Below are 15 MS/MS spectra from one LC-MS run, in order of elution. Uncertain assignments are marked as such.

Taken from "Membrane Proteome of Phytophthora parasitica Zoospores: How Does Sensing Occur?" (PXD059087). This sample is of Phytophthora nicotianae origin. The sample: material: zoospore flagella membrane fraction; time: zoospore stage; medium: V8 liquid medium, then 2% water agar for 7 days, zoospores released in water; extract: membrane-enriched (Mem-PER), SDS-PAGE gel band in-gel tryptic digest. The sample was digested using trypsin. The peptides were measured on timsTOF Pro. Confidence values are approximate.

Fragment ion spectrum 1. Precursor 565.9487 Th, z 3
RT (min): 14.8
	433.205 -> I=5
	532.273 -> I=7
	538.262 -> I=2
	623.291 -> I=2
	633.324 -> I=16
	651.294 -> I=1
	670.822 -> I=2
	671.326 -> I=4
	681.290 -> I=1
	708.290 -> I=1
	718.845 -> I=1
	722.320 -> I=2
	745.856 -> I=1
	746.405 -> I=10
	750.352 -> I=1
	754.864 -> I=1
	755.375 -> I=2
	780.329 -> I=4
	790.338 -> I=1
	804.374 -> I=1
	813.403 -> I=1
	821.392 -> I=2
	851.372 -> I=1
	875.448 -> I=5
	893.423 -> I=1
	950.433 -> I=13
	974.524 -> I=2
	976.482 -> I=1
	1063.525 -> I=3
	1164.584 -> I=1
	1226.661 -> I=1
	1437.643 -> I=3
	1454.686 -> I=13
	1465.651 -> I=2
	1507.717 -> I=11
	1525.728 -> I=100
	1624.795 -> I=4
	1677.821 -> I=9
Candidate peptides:
1) AVANN[+0.9840]HNVELTVEER (0.60)
2) AVANNHN[+0.9840]VELTVEER (0.30)
3) AVAN[+0.9840]NHNVELTVEER (0.05)
Fragment ions (best match): 433.205 y3; 532.273 y4; 633.324 y5; 670.822 y11^2; 718.845 y12-H2O^2; 722.320 b7; 746.405 y6; 821.392 b8; 875.448 y7; 950.433 b9; 974.524 y8; 1063.525 b10; 1454.686 y12; 1507.717 y13-H2O; 1525.728 y13; 1624.795 y14

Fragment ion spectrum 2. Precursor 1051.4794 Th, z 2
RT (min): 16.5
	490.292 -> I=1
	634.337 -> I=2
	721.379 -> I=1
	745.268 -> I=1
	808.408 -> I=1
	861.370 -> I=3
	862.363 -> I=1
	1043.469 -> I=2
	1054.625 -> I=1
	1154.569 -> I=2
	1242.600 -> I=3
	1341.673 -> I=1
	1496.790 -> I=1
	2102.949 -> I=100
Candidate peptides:
1) AC[+71.0371]NAAMEVSTGSTSSGSTEIK (0.35)
2) something else (0.65)
Fragment ions: 490.292 y4; 634.337 y6; 721.379 y7; 745.268 b7-NH3; 808.408 y8; 861.370 b8; 1154.569 y12

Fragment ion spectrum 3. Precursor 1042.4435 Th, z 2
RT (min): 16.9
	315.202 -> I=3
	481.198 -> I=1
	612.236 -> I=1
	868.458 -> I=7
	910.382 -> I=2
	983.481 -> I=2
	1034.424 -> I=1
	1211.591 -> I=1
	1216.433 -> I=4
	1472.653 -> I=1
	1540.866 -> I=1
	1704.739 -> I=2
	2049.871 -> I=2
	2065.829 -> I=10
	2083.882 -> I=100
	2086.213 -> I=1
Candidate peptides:
1) TYDTMC[+57.0215]TNNDPNN[+0.9840]NLPAK (0.30)
2) TYDTMC[+57.0215]TNNDPNNN[+0.9840]LPAK (0.30)
3) TYDTMC[+57.0215]TNNDPN[+0.9840]NNLPAK (0.25)
Fragment ions (best match): 315.202 y3; 481.198 b4; 612.236 b5; 868.458 y8; 910.382 y16^2; 983.481 y9; 1216.433 b10; 1472.653 y13; 1704.739 y15; 2083.882 precursor

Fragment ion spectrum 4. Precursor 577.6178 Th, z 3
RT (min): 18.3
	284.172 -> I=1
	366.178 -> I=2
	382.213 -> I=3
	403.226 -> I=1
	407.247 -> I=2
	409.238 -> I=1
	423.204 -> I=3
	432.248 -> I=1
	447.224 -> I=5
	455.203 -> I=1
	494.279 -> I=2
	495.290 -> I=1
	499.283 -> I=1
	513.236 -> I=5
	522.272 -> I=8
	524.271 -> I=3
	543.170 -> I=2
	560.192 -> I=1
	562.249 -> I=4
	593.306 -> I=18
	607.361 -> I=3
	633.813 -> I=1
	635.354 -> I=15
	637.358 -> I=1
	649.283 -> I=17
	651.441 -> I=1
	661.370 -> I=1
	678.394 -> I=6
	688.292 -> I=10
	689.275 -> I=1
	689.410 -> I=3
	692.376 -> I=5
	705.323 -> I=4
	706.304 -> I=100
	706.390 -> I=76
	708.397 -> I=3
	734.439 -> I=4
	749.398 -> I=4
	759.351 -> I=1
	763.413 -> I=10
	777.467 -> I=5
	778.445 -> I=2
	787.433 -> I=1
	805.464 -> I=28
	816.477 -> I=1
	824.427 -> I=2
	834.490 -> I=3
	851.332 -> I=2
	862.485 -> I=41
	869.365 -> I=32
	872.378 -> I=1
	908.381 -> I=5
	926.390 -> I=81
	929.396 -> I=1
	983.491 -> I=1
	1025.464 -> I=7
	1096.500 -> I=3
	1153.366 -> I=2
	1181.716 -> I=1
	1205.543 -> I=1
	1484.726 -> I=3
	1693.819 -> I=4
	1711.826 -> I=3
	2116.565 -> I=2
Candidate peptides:
1) LDHGVLAVGYGSDN[+0.9840]GQK (0.85)
2) LDHGVLAVGYGSDNGQ[+0.9840]K (0.15)
Fragment ions (best match): 366.178 b3; 423.204 b4; 447.224 y4; 494.279 a5; 513.236 y10^2; 522.272 b5; 562.249 y5; 607.361 a6; 633.813 b13-H2O^2; 635.354 b6; 649.283 y6; 678.394 a7; 688.292 y7-H2O; 689.275 y7-NH3; 706.304 y7; 706.390 b7; 777.467 a8; 805.464 b8; 834.490 a9; 862.485 b9; 869.365 y8; 908.381 y9-H2O; 926.390 y9; 1025.464 y10; 1096.500 y11; 1484.726 y15-H2O

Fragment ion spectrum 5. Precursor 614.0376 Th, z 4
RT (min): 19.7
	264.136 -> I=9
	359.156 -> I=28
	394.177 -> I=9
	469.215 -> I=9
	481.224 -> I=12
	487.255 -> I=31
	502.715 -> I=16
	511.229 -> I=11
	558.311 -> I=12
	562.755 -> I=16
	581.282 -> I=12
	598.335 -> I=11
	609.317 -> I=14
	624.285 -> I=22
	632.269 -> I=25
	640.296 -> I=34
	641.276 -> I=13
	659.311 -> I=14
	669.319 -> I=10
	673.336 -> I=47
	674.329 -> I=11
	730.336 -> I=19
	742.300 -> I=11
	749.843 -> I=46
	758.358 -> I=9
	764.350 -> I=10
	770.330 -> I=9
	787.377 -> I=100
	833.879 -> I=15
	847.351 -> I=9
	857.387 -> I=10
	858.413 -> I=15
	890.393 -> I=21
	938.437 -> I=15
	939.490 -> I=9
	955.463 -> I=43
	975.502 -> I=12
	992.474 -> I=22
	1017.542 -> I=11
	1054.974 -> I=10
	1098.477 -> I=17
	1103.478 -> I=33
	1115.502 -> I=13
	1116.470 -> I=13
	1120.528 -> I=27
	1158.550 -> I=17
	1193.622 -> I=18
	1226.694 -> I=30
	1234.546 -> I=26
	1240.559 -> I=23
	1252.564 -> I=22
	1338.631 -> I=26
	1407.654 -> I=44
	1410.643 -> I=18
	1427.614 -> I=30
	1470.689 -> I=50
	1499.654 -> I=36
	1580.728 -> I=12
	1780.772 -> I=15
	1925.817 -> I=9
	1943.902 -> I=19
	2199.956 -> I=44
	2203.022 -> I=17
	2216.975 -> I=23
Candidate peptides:
1) AFQYAASHPHEVC[+57.0215]PANWKPGGE (0.90)
Fragment ions: 359.156 y4; 487.255 y5; 581.282 b5; 673.336 y6; 749.843 b13^2; 787.377 y7; 833.879 b15^2; 858.413 y8; 938.437 y9-NH3; 955.463 y9; 1098.477 y10-NH3; 1115.502 y10; 1338.631 b12; 1780.772 b16; 1943.902 y18; 2216.975 y20-H2O

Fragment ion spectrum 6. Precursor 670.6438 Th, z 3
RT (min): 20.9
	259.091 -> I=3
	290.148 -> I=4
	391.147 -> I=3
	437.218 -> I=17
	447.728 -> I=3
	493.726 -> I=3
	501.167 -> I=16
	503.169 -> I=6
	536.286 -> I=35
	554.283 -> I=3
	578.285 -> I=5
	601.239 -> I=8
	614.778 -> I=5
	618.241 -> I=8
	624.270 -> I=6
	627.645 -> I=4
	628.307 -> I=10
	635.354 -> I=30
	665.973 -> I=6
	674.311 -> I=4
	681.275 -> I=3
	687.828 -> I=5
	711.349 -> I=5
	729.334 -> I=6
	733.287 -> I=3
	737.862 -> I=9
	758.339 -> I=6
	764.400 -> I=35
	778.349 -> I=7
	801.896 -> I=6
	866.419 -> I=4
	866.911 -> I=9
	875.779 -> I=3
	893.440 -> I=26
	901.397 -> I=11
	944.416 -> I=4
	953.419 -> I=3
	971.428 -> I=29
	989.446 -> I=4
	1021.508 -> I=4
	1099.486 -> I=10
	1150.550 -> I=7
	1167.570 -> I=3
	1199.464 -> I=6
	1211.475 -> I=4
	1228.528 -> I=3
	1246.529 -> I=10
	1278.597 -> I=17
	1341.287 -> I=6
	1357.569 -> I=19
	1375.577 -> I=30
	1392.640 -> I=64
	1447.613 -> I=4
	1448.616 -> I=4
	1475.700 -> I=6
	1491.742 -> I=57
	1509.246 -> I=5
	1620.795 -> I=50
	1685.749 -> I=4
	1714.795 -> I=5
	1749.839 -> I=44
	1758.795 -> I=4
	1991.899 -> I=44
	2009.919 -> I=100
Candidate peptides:
1) EMEEVNKQ[+0.9840]QEEVVFDR (0.85)
2) EMEEVN[+0.9840]KQQEEVVFDR (0.10)
Fragment ions (best match): 290.148 y2; 437.218 y3; 501.167 b4-H2O; 536.286 y4; 618.241 b5; 635.354 y5; 737.862 y12-NH3^2; 764.400 y6; 778.349 b13-H2O^2; 801.896 y13-H2O^2; 866.419 y14-H2O^2; 866.911 y14-NH3^2; 893.440 y7; 971.428 b8-H2O; 1021.508 y8; 1099.486 b9-H2O; 1150.550 y9; 1228.528 b10-H2O; 1246.529 b10; 1357.569 b11-H2O; 1375.577 b11; 1491.742 y12; 1620.795 y13; 1749.839 y14; 2009.919 precursor

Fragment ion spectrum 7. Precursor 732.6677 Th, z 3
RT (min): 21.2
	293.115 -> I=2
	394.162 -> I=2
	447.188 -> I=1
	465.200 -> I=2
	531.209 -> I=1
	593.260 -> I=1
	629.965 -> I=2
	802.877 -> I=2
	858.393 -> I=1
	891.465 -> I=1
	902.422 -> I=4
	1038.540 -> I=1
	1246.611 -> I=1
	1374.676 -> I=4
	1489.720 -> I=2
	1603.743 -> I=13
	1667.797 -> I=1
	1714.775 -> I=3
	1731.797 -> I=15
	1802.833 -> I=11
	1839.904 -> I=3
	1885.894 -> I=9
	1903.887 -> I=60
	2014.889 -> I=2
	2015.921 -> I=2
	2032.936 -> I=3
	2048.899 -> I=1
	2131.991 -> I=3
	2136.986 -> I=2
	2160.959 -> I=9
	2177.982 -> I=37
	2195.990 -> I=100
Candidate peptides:
1) YETAQNN[+0.9840]GAAHFLEHM[+15.9949]AFK (0.85)
2) YETAQN[+0.9840]NGAAHFLEHM[+15.9949]AFK (0.05)
Fragment ions (best match): 293.115 b2; 394.162 b3; 447.188 b4-H2O; 465.200 b4; 593.260 b5; 1246.611 y10; 1374.676 y12; 1603.743 y14; 1667.797 y15-CH4SO; 1714.775 y15-NH3; 1731.797 y15; 1802.833 y16; 1903.887 y17; 2015.921 y18-NH3; 2032.936 y18; 2195.990 precursor

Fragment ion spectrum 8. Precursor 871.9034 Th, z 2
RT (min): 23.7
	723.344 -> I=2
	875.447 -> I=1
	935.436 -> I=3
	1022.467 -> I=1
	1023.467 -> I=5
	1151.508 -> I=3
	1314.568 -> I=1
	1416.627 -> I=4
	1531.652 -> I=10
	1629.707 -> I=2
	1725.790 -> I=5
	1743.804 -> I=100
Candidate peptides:
1) LVDTYESPDHYFEK (0.90)
Fragment ions: 723.344 y5; 935.436 y7; 1022.467 y8; 1151.508 y9; 1314.568 y10; 1629.707 y13

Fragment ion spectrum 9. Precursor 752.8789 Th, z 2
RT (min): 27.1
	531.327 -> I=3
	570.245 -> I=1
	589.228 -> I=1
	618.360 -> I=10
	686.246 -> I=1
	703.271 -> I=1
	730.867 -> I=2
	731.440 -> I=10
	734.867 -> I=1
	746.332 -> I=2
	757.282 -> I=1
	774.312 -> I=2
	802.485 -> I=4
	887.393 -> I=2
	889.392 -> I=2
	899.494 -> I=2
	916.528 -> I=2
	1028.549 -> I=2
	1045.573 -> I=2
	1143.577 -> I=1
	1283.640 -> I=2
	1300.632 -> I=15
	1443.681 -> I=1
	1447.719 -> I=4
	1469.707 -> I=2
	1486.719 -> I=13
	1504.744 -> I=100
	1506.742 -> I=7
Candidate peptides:
1) GFGT[-18.0106]DENALSSAVVR (0.50)
2) GFGTD[-18.0106]ENALSSAVVR (0.40)
3) something else (0.10)
Fragment ions (best match): 531.327 y5; 589.228 b6; 618.360 y6; 686.246 b7-NH3; 703.271 b7; 731.440 y7; 757.282 b8-NH3; 774.312 b8; 802.485 y8; 887.393 b9; 899.494 y9-NH3; 916.528 y9; 1028.549 y10-NH3; 1045.573 y10; 1143.577 y11-NH3; 1283.640 y13-NH3; 1300.632 y13; 1447.719 y14; 1504.744 precursor

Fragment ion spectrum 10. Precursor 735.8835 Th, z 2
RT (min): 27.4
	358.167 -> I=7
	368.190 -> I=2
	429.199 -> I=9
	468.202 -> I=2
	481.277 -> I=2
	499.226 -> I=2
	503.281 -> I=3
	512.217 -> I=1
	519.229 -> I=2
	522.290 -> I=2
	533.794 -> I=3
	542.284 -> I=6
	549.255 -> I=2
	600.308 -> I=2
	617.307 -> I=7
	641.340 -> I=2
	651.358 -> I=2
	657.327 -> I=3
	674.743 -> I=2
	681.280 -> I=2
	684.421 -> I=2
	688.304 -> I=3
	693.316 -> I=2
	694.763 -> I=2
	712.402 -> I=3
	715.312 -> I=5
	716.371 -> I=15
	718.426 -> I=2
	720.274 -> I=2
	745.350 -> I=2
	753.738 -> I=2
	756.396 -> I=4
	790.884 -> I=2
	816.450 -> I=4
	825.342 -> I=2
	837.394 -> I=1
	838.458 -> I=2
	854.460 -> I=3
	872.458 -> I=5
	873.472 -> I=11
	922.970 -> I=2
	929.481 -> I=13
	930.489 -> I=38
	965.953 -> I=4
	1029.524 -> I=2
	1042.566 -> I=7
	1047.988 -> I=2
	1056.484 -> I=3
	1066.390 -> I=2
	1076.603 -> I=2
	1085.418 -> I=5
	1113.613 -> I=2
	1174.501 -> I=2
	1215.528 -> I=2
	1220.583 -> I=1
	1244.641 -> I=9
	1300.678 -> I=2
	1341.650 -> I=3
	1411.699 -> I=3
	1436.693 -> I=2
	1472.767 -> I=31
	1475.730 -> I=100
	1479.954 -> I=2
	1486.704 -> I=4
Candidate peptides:
1) DIEAIGGVVNAQ[+0.9840]AGR (0.45)
2) DIEAIGGVVN[+0.9840]AQAGR (0.40)
3) something else (0.15)
Fragment ions (best match): 358.167 b3; 429.199 b4; 542.284 b5; 617.307 y6; 716.371 y7; 854.460 b9; 872.458 y9; 929.481 y10; 1042.566 y11; 1113.613 y12

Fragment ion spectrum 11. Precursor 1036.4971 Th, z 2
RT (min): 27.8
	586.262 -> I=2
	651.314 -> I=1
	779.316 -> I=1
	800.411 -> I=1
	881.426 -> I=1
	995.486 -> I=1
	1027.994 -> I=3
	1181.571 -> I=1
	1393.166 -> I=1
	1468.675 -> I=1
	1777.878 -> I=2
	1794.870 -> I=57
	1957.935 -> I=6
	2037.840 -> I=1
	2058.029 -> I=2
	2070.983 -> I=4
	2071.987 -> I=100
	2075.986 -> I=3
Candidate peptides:
1) NYPGTAC[+71.0371]ISVNNYGDVVSK (0.35)
2) something else (0.65)
Fragment ions: 586.262 b6-H2O; 881.426 y8; 995.486 y9; 1027.994 precursor-NH3^2; 1181.571 y11; 1468.675 b13; 1777.878 y17-NH3; 1794.870 y17; 1957.935 y18; 2071.987 precursor

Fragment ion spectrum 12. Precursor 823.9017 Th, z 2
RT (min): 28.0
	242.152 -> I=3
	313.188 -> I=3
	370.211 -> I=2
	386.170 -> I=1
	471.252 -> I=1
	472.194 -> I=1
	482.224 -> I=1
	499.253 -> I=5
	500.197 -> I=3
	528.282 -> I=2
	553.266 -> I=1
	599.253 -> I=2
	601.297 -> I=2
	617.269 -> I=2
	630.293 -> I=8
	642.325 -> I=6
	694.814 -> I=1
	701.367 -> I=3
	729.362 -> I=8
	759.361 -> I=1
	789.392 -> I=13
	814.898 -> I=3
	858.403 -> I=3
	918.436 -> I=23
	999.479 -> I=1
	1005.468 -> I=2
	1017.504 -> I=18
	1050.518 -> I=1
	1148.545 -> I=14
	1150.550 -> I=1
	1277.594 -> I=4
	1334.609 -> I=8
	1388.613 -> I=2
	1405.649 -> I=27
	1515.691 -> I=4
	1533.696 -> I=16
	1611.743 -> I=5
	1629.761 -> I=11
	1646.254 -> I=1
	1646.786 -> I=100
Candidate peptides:
1) IQAGEMVEFNN[-17.0265]GNIK (0.30)
2) IQAGEMVEFNNGN[-17.0265]IK (0.30)
3) IQAGEMVEFN[-17.0265]NGNIK (0.10)
4) something else (0.30)
Fragment ions (best match): 242.152 b2; 313.188 b3; 370.211 b4; 386.170 int. QAGE; 482.224 b5-NH3; 499.253 b5; 528.282 y5; 630.293 b6; 642.325 y6; 694.814 y13-NH3^2; 701.367 a7; 729.362 b7; 789.392 y7; 814.898 precursor-H2O^2; 858.403 b8; 918.436 y8; 1005.468 b9; 1017.504 y9; 1148.545 y10; 1277.594 y11; 1334.609 y12; 1388.613 y13-NH3; 1405.649 y13; 1515.691 y14-H2O; 1533.696 y14; 1646.786 precursor

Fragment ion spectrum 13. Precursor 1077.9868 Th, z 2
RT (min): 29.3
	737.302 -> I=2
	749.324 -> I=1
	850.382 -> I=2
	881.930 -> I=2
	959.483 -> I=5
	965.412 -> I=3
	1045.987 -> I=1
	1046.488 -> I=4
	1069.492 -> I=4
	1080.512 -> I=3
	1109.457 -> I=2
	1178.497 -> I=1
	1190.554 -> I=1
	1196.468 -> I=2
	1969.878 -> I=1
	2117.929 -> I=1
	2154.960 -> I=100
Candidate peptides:
1) ANM[+15.9949]LM[+31.9898]QLDGSSPIC[+57.0215]EDIGR (0.40)
2) something else (0.60)
Fragment ions: 737.302 b6; 749.324 y6; 850.382 b7; 965.412 b8; 1045.987 precursor-CH4SO^2; 1046.488 y9; 1109.457 b10; 1178.497 b11-H2O; 1190.554 y11; 1969.878 y17; 2154.960 precursor

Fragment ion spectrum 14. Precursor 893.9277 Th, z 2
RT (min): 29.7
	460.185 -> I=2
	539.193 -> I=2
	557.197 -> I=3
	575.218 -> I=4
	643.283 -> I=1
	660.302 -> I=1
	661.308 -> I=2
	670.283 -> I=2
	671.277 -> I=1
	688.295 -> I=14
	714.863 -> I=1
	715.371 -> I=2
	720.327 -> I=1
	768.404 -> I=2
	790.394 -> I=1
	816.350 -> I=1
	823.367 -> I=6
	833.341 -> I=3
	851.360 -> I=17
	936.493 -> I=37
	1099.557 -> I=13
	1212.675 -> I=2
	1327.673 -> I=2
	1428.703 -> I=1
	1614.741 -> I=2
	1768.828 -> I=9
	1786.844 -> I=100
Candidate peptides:
1) N[+0.9840]GWTDLYPADVQAHAK (0.85)
2) something else (0.15)
Fragment ions: 460.185 b4; 557.197 b5-H2O; 575.218 b5; 660.302 a6; 670.283 b6-H2O; 688.295 b6; 714.863 y13^2; 715.371 y13^2 isotope; 768.404 y7; 823.367 a7; 851.360 b7; 936.493 y9; 1099.557 y10; 1327.673 y12; 1786.844 precursor

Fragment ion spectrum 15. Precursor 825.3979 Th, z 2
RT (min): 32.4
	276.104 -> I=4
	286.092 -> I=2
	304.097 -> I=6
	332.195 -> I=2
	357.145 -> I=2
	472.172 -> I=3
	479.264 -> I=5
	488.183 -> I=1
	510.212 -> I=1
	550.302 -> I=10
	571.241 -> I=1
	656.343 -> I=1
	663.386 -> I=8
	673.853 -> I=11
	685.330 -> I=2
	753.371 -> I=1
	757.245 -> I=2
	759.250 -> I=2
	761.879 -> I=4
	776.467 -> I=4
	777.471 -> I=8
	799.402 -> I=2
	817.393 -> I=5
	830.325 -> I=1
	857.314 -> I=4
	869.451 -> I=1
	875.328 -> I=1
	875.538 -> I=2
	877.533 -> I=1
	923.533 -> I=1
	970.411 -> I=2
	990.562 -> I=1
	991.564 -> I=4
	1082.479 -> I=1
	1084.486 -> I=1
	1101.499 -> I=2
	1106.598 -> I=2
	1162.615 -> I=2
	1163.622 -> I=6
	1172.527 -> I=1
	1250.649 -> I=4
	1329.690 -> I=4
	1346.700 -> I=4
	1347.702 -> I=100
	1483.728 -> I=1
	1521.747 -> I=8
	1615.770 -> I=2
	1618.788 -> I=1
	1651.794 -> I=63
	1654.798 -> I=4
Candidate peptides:
1) E[+14.0157]C[+57.0215]PSGDDVLLAFGQK (0.90)
Fragment ions: 276.104 a2; 304.097 b2; 332.195 y3; 357.145 int. PSGD; 472.172 int. PSGDD; 479.264 y4; 488.183 b4; 550.302 y5; 571.241 int. PSGDDV; 663.386 y6; 673.853 y13^2; 757.245 b7-H2O; 776.467 y7; 875.538 y8; 990.562 y9; 1082.479 b10-H2O; 1162.615 y11; 1346.700 y13